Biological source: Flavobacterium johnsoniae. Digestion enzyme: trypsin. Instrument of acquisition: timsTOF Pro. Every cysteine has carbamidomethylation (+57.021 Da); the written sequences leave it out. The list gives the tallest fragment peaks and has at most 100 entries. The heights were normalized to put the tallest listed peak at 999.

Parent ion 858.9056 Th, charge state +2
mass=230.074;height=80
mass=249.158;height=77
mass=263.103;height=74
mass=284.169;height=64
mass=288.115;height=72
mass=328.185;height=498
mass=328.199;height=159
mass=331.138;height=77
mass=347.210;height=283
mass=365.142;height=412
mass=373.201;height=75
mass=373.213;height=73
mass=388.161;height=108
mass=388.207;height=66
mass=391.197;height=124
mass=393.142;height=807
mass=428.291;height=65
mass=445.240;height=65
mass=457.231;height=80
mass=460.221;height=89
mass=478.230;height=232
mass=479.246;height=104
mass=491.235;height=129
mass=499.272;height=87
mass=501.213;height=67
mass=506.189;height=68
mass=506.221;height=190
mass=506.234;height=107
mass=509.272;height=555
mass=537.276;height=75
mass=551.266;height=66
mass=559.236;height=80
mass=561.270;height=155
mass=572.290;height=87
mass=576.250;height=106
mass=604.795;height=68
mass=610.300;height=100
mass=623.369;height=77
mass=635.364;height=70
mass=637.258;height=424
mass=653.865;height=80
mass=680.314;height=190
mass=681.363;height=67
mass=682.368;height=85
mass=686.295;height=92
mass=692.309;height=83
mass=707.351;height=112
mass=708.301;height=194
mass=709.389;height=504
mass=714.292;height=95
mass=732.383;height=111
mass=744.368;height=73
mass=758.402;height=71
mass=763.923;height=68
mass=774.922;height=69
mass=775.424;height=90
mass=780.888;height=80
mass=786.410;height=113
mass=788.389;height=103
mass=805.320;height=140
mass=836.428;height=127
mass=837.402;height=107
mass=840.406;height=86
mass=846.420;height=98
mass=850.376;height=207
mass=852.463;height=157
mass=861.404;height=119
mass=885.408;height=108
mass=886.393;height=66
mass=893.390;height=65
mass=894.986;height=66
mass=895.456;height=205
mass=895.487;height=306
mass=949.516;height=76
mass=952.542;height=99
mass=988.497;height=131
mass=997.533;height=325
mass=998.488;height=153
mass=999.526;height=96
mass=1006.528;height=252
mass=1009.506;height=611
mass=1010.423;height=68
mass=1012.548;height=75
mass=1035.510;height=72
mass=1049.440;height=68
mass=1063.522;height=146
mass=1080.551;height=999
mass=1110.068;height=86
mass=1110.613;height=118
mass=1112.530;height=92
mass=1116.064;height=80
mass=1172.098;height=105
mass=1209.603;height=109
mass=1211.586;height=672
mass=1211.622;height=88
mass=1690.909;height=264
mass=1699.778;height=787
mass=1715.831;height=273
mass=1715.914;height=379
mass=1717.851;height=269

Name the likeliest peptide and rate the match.
DGGYLMANWSIYQAK [very strong]

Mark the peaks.
y4 = 509.272, y6 = 709.389, y7 = 895.456, y8 = 1009.506, y9 = 1080.551, y10 = 1211.586, y12^2+ = 744.368, b3 = 230.074, b4 = 393.142, b5 = 506.221, b6 = 637.258, b7 = 708.301, y3-H2O = 328.199, y9-NH3 = 1063.522, b8-NH3 = 805.320, a4 = 365.142, a5 = 478.230, prec-NH3^2+ = 850.376, internal-NWS = 388.161, internal-GGYL = 391.197
Another precursor seems to contribute: LVDEGTGIVLNTHNIPYGSSIFVK/3 at m/z 858.46, with b3 = 328.185, b4 = 457.231, y9 = 997.533, y10 = 1110.613